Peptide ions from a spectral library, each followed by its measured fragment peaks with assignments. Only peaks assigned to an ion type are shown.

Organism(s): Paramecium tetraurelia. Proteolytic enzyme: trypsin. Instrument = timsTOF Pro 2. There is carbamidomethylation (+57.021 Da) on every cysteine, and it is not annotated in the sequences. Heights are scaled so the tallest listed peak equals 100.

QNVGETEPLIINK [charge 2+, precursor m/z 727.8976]
101.071 [57] a1
129.102 [59] y1-18
130.087 [35] y1-17
147.112 [59] y1
225.098 [42] b2-18
226.082 [50] b2-17
243.108 [66] b2
374.241 [65] y3
697.465 [61] y6
927.544 [81] y8
1113.600 [100] y10
Estimated probability: 99%

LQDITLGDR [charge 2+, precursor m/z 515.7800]
84.045 [17] Imm-Q-17
86.097 [100] Imm-L/I
143.117 [15] internal LG-28
171.113 [4] internal LG
175.119 [15] y1
214.153 [3] a2
216.099 [4] internal QD-28
225.121 [4] b2-17
242.148 [7] b2
244.092 [5] internal QD
347.168 [4] y3
507.264 [6] precursor-17^2
561.297 [8] y5
674.378 [20] y6
789.411 [46] y7
Estimated probability: 85%
Other candidates: LQDLTLGDR	10%